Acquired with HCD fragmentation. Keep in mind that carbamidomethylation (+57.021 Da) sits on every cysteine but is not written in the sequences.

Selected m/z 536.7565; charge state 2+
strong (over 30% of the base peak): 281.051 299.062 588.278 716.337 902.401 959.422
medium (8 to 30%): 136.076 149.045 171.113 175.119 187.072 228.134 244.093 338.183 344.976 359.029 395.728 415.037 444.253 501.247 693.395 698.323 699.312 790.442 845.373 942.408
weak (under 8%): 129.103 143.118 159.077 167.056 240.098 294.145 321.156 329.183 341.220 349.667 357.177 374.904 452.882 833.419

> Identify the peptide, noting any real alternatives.
LGGEQSYYR
Reliability: confident

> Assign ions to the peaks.
959.422 is y8, 588.278 is y4, 716.337 is y5, 902.401 is y7, 175.119 is y1, 171.113 is b2, 699.312 is y5-NH3, 338.183 is y2, 501.247 is y3, 228.134 is b3, 187.072 is int. GE, 698.323 is y5-H2O, 136.076 is imm Y, 244.093 is int. GGE, 845.373 is y6, 321.156 is y2-NH3, 143.118 is a2, 159.077 is int. GE-CO, 329.183 is a4, 349.667 is y5-H2O++, 357.177 is b4

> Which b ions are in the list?
b2, b3 and b4.

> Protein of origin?
Forkhead box protein C1 (FOXC1, Q12948), residues 19 to 27.